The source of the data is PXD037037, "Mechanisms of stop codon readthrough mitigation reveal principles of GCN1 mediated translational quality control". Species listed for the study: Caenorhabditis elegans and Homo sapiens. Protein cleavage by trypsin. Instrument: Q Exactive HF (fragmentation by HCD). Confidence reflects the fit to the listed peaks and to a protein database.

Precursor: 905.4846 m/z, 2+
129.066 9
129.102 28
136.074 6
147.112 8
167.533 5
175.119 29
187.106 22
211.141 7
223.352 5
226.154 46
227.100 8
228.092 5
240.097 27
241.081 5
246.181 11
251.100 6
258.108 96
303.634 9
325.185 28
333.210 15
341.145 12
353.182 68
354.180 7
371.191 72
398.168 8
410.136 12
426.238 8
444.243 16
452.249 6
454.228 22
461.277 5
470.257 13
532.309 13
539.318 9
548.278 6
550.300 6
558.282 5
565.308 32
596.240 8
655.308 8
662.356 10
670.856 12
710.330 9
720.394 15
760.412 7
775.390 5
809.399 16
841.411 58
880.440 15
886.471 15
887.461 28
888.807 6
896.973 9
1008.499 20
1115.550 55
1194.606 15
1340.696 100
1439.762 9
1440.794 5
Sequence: EQIVPKPEEEVAQK[Carboxymethyl]K (75%)
Neutral mass: 1808.955 Da
Identified fragments:
y1-H2O: 129.102
y1: 147.112
internal PK: 226.154
internal PE: 227.100
b2-H2O: 240.097
b2-NH3: 241.081
b2: 258.108
y2: 333.210
b3-H2O: 353.182
b3: 371.191
y3-NH3: 444.243
b4-H2O: 452.249
y3: 461.277
b4: 470.257
y4: 532.309
y9++: 558.282
y11-NH3++: 662.356
y11++: 670.856
internal PKPEEE: 710.330
y12++: 720.394
y6: 760.412
parent-NH3++: 896.973
y9: 1115.550
y11: 1340.696
y12: 1439.762